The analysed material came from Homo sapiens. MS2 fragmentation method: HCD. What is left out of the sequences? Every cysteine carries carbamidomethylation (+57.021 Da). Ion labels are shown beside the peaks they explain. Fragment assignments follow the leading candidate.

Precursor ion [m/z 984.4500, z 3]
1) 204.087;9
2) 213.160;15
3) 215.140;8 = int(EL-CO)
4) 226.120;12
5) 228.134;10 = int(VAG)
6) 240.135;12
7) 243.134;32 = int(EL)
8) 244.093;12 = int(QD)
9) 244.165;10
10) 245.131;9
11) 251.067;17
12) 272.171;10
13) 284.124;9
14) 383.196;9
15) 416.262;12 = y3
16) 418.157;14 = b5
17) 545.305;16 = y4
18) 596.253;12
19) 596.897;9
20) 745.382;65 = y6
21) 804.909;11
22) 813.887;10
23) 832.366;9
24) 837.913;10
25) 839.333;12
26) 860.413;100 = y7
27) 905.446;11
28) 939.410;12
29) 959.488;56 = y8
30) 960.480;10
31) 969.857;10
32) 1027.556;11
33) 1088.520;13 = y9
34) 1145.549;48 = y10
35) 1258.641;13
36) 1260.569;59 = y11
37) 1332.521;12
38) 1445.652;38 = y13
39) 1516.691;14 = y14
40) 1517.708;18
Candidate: SSAGDSVYTYFSAVAGQDGEVDAEELQR
Confidence: 90%
PTMs: none
Elemental formula: C125H187N33O50
Calculated monoisotopic mass: 2950.3105 Da
Error: +6.0 ppm
Bonds covered: 11 of 27
Protein: Grancalcin (GCA, P28676)
Residues: 48-75
Protein's organism: Homo sapiens
Order not shown by the fragments: S1-D5, S6-V14, G16-Q17, A23-E24, L26-R28